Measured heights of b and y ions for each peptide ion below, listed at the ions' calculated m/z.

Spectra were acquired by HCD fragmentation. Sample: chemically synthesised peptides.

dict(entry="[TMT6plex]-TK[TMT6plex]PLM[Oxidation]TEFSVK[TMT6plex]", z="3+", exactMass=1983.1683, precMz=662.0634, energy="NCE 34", mz_values=[344.7415, 376.2757, 393.2679, 449.8099, 475.3441, 523.3276, 543.7888, 562.3762, 573.8515, 638.3728, 688.4758, 709.4446, 711.9070, 755.4230, 804.9572, 827.4861, 838.4872, 939.5349, 1296.7070], intensity_values=[69, 100, 4, 67, 45, 48, 6, 99, 16, 81, 26, 95, 20, 16, 10, 9, 36, 35, 7], annotation=["b2 2+", "y1", "b3 2+", "b4 2+", "y2", "b5 2+", "y7 2+", "y3", "b6 2+", "b7 2+", "b2", "y4", "b8 2+", "b9 2+", "b10 2+", "y10 2+", "y5", "y6", "y9"])

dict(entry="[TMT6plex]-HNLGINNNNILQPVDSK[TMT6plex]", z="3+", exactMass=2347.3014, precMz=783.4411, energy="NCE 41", mz_values=[241.1397, 297.6817, 326.1924, 367.2291, 376.2757, 382.7345, 387.7316, 439.7559, 463.3078, 481.2720, 496.7774, 553.7988, 578.3347, 594.3561, 610.8203, 651.3776, 667.3624, 677.4031, 764.4617, 774.4559, 878.5046, 902.5145, 992.5475, 1015.5985, 1106.5905, 1220.6333, 1333.7174], intensity_values=[6, 6, 40, 31, 25, 11, 4, 27, 100, 47, 25, 28, 54, 38, 20, 74, 6, 19, 48, 94, 20, 4, 7, 7, 4, 7, 1], annotation=["b2 2+", "b3 2+", "b4 2+", "b1", "y1", "b5 2+", "y5 2+", "b6 2+", "y2", "b2", "b7 2+", "b8 2+", "y3", "b3", "b9 2+", "b4", "b10 2+", "y4", "b5", "y5", "b6", "y6", "b7", "y7", "b8", "b9", "b10"])

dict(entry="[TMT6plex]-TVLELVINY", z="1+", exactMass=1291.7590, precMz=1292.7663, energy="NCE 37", mz_values=[331.2179, 430.2863, 543.3704, 672.4130, 785.4970, 884.5654, 997.6495], intensity_values=[19, 27, 28, 100, 54, 20, 3], annotation=["b1", "b2", "b3", "b4", "b5", "b6", "b7"])

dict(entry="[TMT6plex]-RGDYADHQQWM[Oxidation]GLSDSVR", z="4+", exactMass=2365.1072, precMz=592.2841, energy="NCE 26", mz_values=[175.1190, 279.6635, 361.2194, 391.5264, 434.2126, 440.7133, 454.2272, 476.2463, 487.2297, 496.2390, 522.7567, 533.7529, 545.2508, 563.2784, 564.2580, 586.7859, 601.9526, 650.8152, 661.8115, 669.3057, 676.3624, 733.3839, 743.8549, 845.8833, 880.4193, 904.9047, 907.4471, 1066.4987], intensity_values=[19, 36, 28, 28, 94, 9, 45, 14, 23, 56, 66, 25, 72, 56, 39, 50, 14, 78, 14, 17, 11, 100, 9, 14, 33, 12, 8, 31], annotation=["y1", "b3 2+", "y3", "b8 3+", "b9 3+", "y8 2+", "b6 2+", "y4", "y12 3+", "b10 3+", "b7 2+", "y9 2+", "b11 3+", "y5", "b12 3+", "b8 2+", "b13 3+", "b9 2+", "y11 2+", "b15 3+", "y6", "y7", "b10 2+", "b12 2+", "y8", "y15 2+", "b6", "y9"])

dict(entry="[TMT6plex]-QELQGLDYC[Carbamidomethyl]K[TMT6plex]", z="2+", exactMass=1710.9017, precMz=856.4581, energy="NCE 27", mz_values=[358.2288, 376.2757, 487.2714, 536.3064, 600.3555, 699.3697, 728.4140, 785.4355, 814.3967, 898.5195, 927.4807, 984.5022, 1013.5465, 1112.5608, 1176.6099, 1225.6448, 1336.6405, 1354.6874], intensity_values=[43, 28, 67, 19, 45, 100, 51, 13, 24, 19, 8, 35, 70, 17, 7, 19, 6, 16], annotation=["b1", "y1", "b2", "y2", "b3", "y3", "b4", "b5", "y4", "b6", "y5", "y6", "b7", "y7", "b8", "y8", "b9", "y9"])

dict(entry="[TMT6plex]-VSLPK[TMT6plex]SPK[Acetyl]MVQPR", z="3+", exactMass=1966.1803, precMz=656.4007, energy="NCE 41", mz_values=[175.1190, 272.1717, 329.2386, 400.2303, 416.2707, 492.3363, 499.2987, 529.3547, 535.8524, 584.3787, 630.3392, 669.4315, 719.9237, 734.9517, 776.4658, 784.4860, 800.4447, 819.9818, 897.4975, 984.5295, 1438.8402], intensity_values=[44, 48, 94, 11, 100, 29, 15, 55, 37, 6, 13, 52, 43, 21, 6, 11, 8, 14, 46, 25, 13], annotation=["y1", "y2", "b1", "y3", "b2", "b5 2+", "y4", "b3", "b6 2+", "b7 2+", "y5", "b8 2+", "y10 2+", "b9 2+", "y11 2+", "b10 2+", "y6", "y12 2+", "y7", "y8", "y10"])

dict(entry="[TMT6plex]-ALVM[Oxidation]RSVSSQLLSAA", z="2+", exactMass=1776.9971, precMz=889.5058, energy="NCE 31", mz_values=[161.0921, 248.1241, 301.2073, 361.2082, 414.2914, 474.2922, 501.8020, 513.3598, 545.3181, 588.8340, 602.3508, 652.8633, 660.3952, 709.4053, 765.9474, 809.4634, 816.4963, 844.9820, 1002.5967, 1089.6288, 1118.6165, 1176.6608, 1265.6519, 1304.7194, 1364.7202, 1417.8035, 1477.8043, 1530.8876], intensity_values=[12, 14, 31, 8, 24, 3, 3, 14, 3, 5, 1, 67, 3, 100, 97, 72, 1, 26, 2, 1, 2, 1, 1, 3, 2, 2, 2, 1], annotation=["y2", "y3", "b1", "y4", "b2", "y5", "b7 2+", "b3", "b8 2+", "b9 2+", "y6", "b10 2+", "b4", "b11 2+", "b12 2+", "b13 2+", "b5", "b14 2+", "b7", "b8", "y11", "b9", "y12", "b10", "y13", "b11", "y14", "b12"])

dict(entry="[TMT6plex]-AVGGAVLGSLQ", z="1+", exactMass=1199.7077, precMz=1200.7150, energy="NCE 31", mz_values=[147.0764, 260.1605, 301.2073, 400.2757, 404.2140, 457.2972, 514.3187, 517.2980, 585.3558, 616.3665, 684.4242, 797.5082, 801.4465, 854.5297, 900.5149, 941.5618, 1054.6458], intensity_values=[4, 2, 26, 34, 2, 13, 18, 5, 80, 2, 100, 66, 2, 32, 2, 44, 18], annotation=["y1", "y2", "b1", "b2", "y4", "b3", "b4", "y5", "b5", "y6", "b6", "b7", "y9", "b8", "y10", "b9", "b10"])